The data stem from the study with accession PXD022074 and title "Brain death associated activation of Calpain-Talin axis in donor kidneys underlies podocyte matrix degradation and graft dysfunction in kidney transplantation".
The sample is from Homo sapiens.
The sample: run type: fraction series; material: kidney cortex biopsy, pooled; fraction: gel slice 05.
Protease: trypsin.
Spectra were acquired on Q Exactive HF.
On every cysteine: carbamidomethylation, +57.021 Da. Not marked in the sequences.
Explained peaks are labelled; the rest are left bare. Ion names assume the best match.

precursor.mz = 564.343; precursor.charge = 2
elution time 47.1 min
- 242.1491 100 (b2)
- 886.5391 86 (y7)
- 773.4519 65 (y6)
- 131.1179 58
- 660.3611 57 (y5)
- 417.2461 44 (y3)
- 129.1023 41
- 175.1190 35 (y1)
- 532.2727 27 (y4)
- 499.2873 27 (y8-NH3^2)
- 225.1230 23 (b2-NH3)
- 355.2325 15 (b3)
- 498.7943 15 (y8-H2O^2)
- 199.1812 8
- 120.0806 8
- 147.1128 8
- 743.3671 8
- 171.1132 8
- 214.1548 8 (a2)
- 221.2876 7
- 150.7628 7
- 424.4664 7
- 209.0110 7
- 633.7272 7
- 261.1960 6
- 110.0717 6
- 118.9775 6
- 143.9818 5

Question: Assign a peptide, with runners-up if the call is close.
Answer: LQLLKDLER
Assignment confidence: high

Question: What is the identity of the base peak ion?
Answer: Identity of m/z 242.1491: b2 - the first 2 residues (LQ), charge 1+.